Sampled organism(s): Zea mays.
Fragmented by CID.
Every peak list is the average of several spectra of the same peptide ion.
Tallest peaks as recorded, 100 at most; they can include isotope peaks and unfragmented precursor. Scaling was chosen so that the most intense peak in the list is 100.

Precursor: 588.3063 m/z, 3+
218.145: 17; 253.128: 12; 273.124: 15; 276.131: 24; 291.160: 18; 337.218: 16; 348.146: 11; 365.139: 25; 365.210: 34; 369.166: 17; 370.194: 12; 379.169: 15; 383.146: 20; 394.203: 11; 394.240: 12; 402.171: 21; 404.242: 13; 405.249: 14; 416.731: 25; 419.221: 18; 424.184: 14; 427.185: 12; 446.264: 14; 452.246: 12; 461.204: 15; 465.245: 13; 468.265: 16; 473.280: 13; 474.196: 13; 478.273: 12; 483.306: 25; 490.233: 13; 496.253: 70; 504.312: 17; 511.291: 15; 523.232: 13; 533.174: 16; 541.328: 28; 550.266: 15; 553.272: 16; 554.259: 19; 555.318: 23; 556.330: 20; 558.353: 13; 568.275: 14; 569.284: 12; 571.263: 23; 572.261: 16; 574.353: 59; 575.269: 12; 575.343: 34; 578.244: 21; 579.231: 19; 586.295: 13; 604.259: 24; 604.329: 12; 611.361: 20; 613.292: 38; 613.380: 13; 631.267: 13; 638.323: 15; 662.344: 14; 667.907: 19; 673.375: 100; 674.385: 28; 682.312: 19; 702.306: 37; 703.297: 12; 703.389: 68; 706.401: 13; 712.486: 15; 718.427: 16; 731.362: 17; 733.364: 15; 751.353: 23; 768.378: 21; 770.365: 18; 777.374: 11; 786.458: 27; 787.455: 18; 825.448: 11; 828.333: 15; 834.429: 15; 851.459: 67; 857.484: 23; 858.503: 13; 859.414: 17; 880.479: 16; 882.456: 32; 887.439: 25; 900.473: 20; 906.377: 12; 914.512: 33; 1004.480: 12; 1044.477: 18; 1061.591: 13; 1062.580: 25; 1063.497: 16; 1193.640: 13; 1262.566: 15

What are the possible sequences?
AEAEAVMFGAIDQVLAK (0.99)

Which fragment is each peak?
218.145 (y2), 383.146 (b4-H2O), 541.328 (y5-NH3), 558.353 (y5), 571.263 (b6), 572.261 (b6 13C), 673.375 (y6), 674.385 (y6 13C), 702.306 (b7), 703.297 (b7 13C), 786.458 (y7), 787.455 (y7 13C), 857.484 (y8), 906.377 (b9), 914.512 (y9), 1061.591 (y10)

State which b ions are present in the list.
b6, b7 and b9.

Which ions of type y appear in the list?
y2, y5, y6, y7, y8, y9 and y10.

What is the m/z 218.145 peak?
The ion y2 gives the peak at m/z 218.145; it corresponds to the last 2 residues (AK), charge 1+.